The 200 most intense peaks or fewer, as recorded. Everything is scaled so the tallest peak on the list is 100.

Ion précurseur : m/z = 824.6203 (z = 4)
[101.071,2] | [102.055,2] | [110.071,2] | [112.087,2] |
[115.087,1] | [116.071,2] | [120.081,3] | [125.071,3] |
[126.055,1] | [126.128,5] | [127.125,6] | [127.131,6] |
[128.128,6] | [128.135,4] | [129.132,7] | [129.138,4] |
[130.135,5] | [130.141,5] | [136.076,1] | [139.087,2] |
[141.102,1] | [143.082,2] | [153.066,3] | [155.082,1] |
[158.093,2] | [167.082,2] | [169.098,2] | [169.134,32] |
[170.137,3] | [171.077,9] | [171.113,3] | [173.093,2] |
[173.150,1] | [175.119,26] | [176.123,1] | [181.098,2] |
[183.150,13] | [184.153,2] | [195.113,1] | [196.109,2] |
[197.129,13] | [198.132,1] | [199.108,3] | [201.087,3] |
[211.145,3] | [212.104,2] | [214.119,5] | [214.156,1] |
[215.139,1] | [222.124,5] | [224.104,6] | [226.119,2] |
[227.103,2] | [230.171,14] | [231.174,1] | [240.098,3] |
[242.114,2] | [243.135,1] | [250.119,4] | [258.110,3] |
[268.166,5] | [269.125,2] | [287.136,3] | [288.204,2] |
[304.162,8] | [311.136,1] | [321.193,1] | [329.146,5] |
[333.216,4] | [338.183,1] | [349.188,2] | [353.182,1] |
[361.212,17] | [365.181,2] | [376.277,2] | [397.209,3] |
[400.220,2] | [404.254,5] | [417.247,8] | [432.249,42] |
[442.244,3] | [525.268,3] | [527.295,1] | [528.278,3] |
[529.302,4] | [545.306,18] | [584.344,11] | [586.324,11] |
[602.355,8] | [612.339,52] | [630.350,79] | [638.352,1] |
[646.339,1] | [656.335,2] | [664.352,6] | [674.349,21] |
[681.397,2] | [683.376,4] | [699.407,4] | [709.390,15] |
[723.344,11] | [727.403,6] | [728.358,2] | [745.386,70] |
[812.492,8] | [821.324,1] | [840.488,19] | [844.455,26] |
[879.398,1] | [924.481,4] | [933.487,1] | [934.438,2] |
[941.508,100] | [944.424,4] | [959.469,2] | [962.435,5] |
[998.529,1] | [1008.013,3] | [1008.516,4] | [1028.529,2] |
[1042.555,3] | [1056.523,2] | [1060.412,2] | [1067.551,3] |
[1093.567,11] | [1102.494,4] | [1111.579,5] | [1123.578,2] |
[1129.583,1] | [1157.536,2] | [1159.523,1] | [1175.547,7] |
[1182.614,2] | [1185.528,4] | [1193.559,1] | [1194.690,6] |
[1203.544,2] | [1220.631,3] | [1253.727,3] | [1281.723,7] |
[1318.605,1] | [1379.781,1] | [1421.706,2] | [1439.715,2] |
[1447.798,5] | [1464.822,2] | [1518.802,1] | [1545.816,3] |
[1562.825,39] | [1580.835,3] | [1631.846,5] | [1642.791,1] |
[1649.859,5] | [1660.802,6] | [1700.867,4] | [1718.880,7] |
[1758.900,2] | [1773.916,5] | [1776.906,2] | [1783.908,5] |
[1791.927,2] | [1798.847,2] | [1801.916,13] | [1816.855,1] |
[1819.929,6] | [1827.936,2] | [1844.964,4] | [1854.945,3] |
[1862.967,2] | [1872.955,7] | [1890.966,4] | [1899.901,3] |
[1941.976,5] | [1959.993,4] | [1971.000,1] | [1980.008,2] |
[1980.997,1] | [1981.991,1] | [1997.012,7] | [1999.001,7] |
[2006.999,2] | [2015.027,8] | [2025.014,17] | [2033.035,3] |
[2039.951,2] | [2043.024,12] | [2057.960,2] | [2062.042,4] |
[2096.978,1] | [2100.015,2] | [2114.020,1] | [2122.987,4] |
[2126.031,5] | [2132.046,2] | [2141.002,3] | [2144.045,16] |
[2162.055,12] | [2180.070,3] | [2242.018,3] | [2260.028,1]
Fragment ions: 175.119 [y1], 304.162 [y2], 417.247 [y3], 545.306 [y4], 674.349 [y5], 745.386 [y6], 844.455 [y7], 941.508 [y8], 1042.555 [y9], 361.212 [b1], 432.249 [b2], 529.302 [b3], 630.350 [b4], 727.403 [b5], 840.488 [b6], 1194.690 [b9], 1281.723 [b10], 1660.802 [b13], 158.093 [y1-NH3], 287.136 [y2-NH3], 400.220 [y3-NH3], 527.295 [y4-H2O], 528.278 [y4-NH3], 656.335 [y5-H2O], 728.358 [y6-NH3], 924.481 [y8-NH3], 1111.579 [y10-H3PO4], 1182.614 [y11-H3PO4], 612.339 [b4-H2O], 709.390 [b5-H2O], 1447.798 [b12-H3PO4], 1562.825 [b13-H3PO4], 1642.791 [b13-H2O], 1649.859 [b14-H3PO4], 1816.855 [b15-H3PO4], 333.216 [a1], 404.254 [a2], 602.355 [a4], 699.407 [a5], 812.492 [a6], 1253.727 [a10], 141.102 [int. AP-CO], 155.082 [int. TA-H2O], 169.098 [int. AP], 169.134 [int. PV-CO], 171.113 [int. VA], 173.093 [int. TA], 181.098 [int. PT-H2O], 183.150 [int. PI-CO], 197.129 [int. PV], 199.108 [int. PT], 201.087 [int. AE], 211.145 [int. PI], 215.139 [int. IE-CO], 240.098 [int. EQ-H2O], 243.135 [int. IE], 258.110 [int. EQ], 268.166 [int. PVA], 311.136 [int. AEQ-H2O], 329.146 [int. AEQ], 397.209 [int. PVAE], 442.244 [int. PTRS], 525.268 [int. PVAEQ], 638.352 [int. PVAEQI], 101.071 [Q immonium], 102.055 [E immonium], 112.087 [R-NH3 immonium], 230.171 [tag ion], 126.128 [reporter], 127.125 [reporter], 127.131 [reporter], 128.128 [reporter], 128.135 [reporter], 129.132 [reporter], 129.138 [reporter], 130.135 [reporter], 130.141 [reporter], 170.137 [int. PV-CO iso1], 176.123 [y1 iso1], 184.153 [int. PI-CO iso1], 198.132 [int. PV iso1], 231.174 [tag ion iso1]
Interpretation: (tmt)-MAPTPIPTRSPS(ph)DSS(ph)TAS(ph)TPVAEQIER (25%); or (tmt)-MAPTPIPTRSPS(ph)DSST(ph)AS(ph)TPVAEQIER (15%); or (tmt)-MAPTPIPTRSPSDS(ph)S(ph)TAS(ph)TPVAEQIER (10%); or (tmt)-MAPTPIPTRSPSDS(ph)ST(ph)AS(ph)TPVAEQIER (5%)

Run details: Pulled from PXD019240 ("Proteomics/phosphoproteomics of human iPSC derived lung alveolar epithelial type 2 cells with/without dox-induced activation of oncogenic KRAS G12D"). Organism: Homo sapiens. Conditions of this sample: strain: iPSC line with NKX2-1 GFP and SFTPC tdTomato reporters; material: iPSC-derived alveolar epithelial type 2 cells; genotype: doxycycline-inducible KRAS G12D in AAVS1; extract: phosphopeptide enrichment; tmt mix: doxycycline vs vehicle. Cleaved with trypsin. Which instrument? Q Exactive HF-X. Multiply charged fragments may be listed at their singly charged m/z, since the data were charge-deconvoluted.